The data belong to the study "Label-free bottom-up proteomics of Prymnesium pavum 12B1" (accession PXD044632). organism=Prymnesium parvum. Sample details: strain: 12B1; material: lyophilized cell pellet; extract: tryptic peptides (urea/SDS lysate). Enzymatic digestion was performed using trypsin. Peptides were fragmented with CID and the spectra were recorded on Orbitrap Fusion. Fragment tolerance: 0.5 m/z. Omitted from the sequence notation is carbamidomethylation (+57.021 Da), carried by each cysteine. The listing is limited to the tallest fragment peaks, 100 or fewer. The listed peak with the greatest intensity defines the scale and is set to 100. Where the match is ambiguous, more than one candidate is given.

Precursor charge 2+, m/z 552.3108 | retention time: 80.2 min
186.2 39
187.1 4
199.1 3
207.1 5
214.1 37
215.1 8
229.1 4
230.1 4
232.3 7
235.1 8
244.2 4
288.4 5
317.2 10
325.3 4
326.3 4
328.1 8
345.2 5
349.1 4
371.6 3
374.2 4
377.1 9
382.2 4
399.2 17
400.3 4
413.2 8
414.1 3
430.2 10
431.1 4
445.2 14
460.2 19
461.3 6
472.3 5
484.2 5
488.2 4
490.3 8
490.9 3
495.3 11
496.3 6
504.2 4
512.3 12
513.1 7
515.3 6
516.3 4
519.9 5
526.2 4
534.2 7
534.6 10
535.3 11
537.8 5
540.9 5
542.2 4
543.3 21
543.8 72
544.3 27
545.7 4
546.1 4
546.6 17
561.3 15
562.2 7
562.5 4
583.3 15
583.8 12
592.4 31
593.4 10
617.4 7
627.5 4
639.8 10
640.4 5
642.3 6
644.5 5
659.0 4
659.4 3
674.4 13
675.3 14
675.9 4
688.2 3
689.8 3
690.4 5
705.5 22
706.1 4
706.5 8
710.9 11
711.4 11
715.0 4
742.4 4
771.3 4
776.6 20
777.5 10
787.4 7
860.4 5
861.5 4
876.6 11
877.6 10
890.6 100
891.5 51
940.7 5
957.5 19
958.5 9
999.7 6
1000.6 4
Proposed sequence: NVNAIFQGIK - 0.99
Modifications: none
Intensity explained: 48%
Protein: IPT/TIG domain-containing protein (AB1Y20_017818, A0AB34JN64)
Species: Prymnesium parvum
Fragment annotation: 317.2 = y3; 445.2 = y4; 592.4 = y5; 705.5 = y6; 776.6 = y7; 890.6 = y8; 214.1 = b2; 399.2 = b4; 512.3 = b5; 659.4 = b6; 787.4 = b7; 957.5 = b9; 382.2 = b4-NH3; 186.2 = a2; 495.3 = b5-NH3 or y9++; 543.8 = parent-H2O++; 400.3 = b4 iso1; 593.4 = y5 iso1; 777.5 = y7 iso1; 891.5 = y8 iso1; 958.5 = b9 iso1